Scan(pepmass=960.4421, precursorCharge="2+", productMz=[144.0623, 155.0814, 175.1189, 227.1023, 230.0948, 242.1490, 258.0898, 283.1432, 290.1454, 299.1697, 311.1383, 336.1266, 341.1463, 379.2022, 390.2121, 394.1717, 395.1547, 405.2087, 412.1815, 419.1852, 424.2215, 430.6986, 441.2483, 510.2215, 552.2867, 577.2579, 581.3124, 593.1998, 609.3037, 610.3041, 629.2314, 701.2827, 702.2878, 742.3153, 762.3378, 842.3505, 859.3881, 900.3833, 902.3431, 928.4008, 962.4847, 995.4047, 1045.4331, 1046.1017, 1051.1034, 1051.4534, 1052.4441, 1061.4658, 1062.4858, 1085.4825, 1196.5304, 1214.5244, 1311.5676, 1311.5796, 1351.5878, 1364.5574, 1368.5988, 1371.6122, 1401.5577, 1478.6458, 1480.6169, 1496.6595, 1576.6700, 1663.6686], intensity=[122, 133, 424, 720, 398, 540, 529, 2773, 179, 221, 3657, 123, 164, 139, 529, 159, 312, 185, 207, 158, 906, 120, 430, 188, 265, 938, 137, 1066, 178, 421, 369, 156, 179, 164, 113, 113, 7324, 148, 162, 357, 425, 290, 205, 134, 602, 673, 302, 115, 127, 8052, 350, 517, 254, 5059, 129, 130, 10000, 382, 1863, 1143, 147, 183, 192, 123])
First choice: FYLQGPEPEPGQGTEDR, very strong
Elemental formula: C84H122N22O30
Error: -0.0 ppm
Share of listed intensity explained: 77%
Cleavages seen: 12 of 16
Protein: Laminin subunit alpha-5 (LAMA5, O15230)
Position in protein: 2764-2780
Precursor neutral mass: 1918.870 Da
Peak labels: y1 175.1189, y2 290.1454, y3 419.1852, y5 577.2579, y7 762.3378, y8 859.3881, y10 1085.4825, y11 1214.5244, y12 1311.5796, y13 1368.5988, y14 1496.6595, b2 311.1383, b3 424.2215, b4 552.2867, b5 609.3037, y14-H2O 1478.6458, a2 283.1432, internal-GP 155.0814, internal-PE 227.1023, internal-LQ 242.1490, internal-LQG 299.1697, internal-QGPE 412.1815

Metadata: The sample was prepared from Homo sapiens. Observational proteomic study comparing podocyte proteins in laser-microdissected glomeruli from kidney biopsies of adults with minimal change disease and primary focal segmental glomerulosclerosis against membranous nephropathy (proteinuric control) and time-zero kidney transplant biopsies (nonproteinuric control). Each case was processed and analysed separately by label-free LC-MS/MS. Recorded for this sample: material: kidney glomeruli (laser-microdissected, FFPE biopsy); clinical group: minimal change disease. The proteins had been digested by trypsin. Note that the instrument was Q Exactive.